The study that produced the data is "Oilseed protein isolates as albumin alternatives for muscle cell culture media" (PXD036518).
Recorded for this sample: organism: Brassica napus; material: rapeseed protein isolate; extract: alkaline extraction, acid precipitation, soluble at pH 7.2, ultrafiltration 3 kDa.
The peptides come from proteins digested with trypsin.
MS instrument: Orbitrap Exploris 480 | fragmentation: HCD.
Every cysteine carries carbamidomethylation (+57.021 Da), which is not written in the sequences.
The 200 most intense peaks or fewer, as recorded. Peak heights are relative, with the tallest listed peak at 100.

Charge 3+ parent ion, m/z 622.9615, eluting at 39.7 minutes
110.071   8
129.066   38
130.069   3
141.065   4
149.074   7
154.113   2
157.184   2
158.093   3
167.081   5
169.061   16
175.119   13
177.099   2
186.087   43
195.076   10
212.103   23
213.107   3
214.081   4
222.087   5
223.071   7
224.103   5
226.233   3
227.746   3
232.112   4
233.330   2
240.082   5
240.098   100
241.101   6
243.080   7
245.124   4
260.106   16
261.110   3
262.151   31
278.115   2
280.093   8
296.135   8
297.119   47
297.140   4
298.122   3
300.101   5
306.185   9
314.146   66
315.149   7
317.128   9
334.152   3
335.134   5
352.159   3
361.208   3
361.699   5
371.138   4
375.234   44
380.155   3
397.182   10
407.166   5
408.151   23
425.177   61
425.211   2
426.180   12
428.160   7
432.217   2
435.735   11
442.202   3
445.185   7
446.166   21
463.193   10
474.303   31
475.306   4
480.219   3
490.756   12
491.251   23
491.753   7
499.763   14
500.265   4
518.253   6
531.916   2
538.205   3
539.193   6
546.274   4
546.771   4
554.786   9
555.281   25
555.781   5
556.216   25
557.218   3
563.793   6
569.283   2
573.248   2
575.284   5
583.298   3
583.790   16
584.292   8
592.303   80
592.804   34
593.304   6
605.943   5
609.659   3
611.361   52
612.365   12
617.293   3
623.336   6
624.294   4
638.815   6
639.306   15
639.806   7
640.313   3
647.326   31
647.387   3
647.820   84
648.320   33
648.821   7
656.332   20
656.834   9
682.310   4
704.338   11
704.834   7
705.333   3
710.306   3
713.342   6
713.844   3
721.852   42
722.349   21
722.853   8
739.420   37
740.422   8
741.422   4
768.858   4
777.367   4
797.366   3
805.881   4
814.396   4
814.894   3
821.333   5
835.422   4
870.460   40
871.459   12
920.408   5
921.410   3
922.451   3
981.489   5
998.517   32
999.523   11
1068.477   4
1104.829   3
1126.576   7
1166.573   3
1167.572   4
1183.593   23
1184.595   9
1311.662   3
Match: (pyro)-QQGQMQGQQMQHVISR
Reliability: near certain
PTMs: cyclisation to pyroglutamate on the N-terminus
Calculated monoisotopic mass: 1865.8625 Da
Error: +0.1 ppm
Intensity explained: 81%
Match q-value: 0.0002
Measured neutral mass: 1865.863 Da
Residues the ladder does not order: Q1-Q2
Fragment matches:
immonium H	110.071
y1-NH3	158.093
y1	175.119
internal QG	186.087
a2	212.103
a2 iso1	213.107
b2-H2O	222.087
b2-NH3	223.071
internal QM-CO	232.112
b2	240.098
b2 iso1	241.101
y2-NH3	245.124
internal QM	260.106
internal QM iso1	261.110
y2	262.151
b3-NH3	280.093
b3	297.119
b3 iso1	298.122
y5^2	306.185
internal QGQ	314.146
internal QGQ iso1	315.149
internal GQM	317.128
y6-H2O^2	361.208
y6-NH3^2	361.699
y3	375.234
a4	397.182
b4-H2O	407.166
b4-NH3	408.151
b4	425.177
b4 iso1	426.180
y7^2	435.735
internal QGQQ	442.202
internal QGQM	445.185
y4	474.303
y4 iso1	475.306
y8-H2O^2	490.756
y8-NH3^2	491.251
y8-NH3^2 iso1	491.753
y8^2	499.763
y8^2 iso1	500.265
b5-H2O	538.205
b5-NH3	539.193
y9-H2O^2	554.786
y9-NH3^2	555.281
y9-NH3^2 iso1	555.781
b5	556.216
b5 iso1	557.218
y9^2	563.793
y10-H2O^2	583.298
y10-NH3^2	583.790
y10-NH3^2 iso1	584.292
y10^2	592.303
y10^2 iso1	592.804
y10^2 iso2	593.304
y5	611.361
y5 iso1	612.365
y11-H2O^2	647.326
y11-NH3^2	647.820
y11-NH3^2 iso1	648.320
y11-NH3^2 iso2	648.821
y11^2	656.332
y11^2 iso1	656.834
y12-NH3^2	713.342
y12-NH3^2 iso1	713.844
y12^2	721.852
y12^2 iso1	722.349
y12^2 iso2	722.853
y6	739.420
y6 iso1	740.422
y6 iso2	741.422
y13-NH3^2	777.367
y14-NH3^2	805.881
y14^2	814.396
y14^2 iso1	814.894
y7	870.460
y7 iso1	871.459
y8-NH3	981.489
y8	998.517
y8 iso1	999.523
y9	1126.576
y10-NH3	1166.573
y10-NH3 iso1	1167.572
y10	1183.593
y10 iso1	1184.595
y11	1311.662